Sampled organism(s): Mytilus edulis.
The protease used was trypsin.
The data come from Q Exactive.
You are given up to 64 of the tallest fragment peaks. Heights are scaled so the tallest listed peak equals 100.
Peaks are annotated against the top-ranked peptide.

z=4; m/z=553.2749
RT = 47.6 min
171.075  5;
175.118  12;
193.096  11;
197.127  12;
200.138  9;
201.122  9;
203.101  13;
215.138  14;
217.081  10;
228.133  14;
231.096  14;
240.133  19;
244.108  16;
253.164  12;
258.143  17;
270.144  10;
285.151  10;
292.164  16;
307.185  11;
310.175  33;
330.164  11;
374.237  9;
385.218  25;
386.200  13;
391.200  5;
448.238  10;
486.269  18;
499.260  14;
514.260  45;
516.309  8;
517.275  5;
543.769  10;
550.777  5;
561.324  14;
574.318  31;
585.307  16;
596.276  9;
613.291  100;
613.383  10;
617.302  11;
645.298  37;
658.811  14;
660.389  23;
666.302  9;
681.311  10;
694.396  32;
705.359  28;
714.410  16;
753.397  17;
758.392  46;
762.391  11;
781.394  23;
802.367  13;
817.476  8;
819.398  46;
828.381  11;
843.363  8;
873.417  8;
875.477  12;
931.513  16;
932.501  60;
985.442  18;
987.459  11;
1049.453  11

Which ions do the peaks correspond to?
m/z 253.164: b2-NH3
m/z 385.218: b3
m/z 391.200: y3
m/z 499.260: b4
m/z 550.777: y9^2+
m/z 596.276: b5-NH3
m/z 658.811: y11^2+
m/z 694.396: y6-CH4SO
m/z 753.397: a7
m/z 758.392: y6
m/z 781.394: b7
m/z 873.417: y7
m/z 987.459: y8

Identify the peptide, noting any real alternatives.
LRDNNPAITDLNDPNRPM[Oxidation]K
Reliability: 90%

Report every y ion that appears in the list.
y3, y6, y7, y8, y9 and y11.